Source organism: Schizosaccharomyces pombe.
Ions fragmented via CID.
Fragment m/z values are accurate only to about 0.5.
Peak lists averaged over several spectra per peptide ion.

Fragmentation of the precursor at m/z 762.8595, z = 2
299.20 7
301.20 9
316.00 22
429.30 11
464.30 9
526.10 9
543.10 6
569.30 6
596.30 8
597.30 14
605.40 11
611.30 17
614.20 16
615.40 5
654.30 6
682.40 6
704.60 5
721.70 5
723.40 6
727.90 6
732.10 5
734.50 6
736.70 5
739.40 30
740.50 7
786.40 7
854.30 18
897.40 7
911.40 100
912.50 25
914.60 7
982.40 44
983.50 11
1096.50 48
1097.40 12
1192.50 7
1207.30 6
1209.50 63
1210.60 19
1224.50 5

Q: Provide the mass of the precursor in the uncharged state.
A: From (m/z − 1.00728) × 2 we get 1523.704 Da.

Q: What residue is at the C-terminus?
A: K, that is, lysine.

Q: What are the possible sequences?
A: WELNAGDGAFYGPK, 99%

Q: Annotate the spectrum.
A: 911.40 y9+; 1209.50 y12+; 1096.50 y11+; 982.40 y10+; 739.40 y7+; 912.50 y9+ isotope; 316.00 b2+; 1210.60 y12+ isotope; 854.30 y8+; 611.30 y5+; 614.20 b5+; 597.30 b5-NH3+; 1097.40 y11+ isotope; 605.40 y12++; 429.30 b3+; 983.50 y10+ isotope; 526.10 b4-NH3+; 301.20 y3+; 464.30 y4+; 596.30 b5-H2O+; 897.40 b9-NH3+; 1192.50 y12-NH3+; 914.60 b9+; 740.50 y7+ isotope; 786.40 b7+; 682.40 y6+; 654.30 b6-NH3+; 543.10 b4+; 1224.50 b11+

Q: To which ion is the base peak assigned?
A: The peak at m/z 911.40 comes from y9+, that is, the last 9 residues (GDGAFYGPK), charge 1+.

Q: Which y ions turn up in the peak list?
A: y3, y4, y5, y6, y7, y8, y9, y10, y11 and y12.

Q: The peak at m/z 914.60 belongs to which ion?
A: That's b9+ at m/z 914.60, in other words the first 9 residues (WELNAGDGA), charge 1+.